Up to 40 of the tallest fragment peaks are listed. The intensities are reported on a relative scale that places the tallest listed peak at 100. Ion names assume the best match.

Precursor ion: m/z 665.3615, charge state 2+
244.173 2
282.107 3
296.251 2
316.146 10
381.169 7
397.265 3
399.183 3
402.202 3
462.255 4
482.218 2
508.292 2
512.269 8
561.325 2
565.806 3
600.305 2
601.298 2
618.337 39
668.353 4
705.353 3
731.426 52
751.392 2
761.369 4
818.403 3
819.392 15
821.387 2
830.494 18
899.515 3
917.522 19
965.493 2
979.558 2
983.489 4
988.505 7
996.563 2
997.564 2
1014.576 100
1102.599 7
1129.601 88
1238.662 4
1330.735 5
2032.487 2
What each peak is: y4 = 462.255, y5 = 561.325, y6 = 618.337, y7 = 731.426, y8 = 830.494, y9 = 917.522, y10 = 1014.576, y11 = 1129.601, b3 = 316.146, b10 = 983.489, y9-H2O = 899.515, y10-H2O = 996.563, y10-NH3 = 997.564, b5-H2O = 482.218, b8-H2O = 751.392, b10-H2O = 965.493, int VDPS = 399.183
Best match: TVDPSVLGVDTVK, probability 99%
Modified residues: none
Calculated mass: 1328.7187 Da
Protein match: Carboxypeptidase (PDIGIT_LOCUS9668, A0A9W4UIF6)
Residues: 130-142
Taxon: Periconia digitata

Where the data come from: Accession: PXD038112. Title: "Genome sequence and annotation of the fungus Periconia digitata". The sample is from Periconia digitata. Sample details: strain: Y3 (CNCM I-4278); material: mycelium. The protease used was trypsin. Source instrument: timsTOF Pro.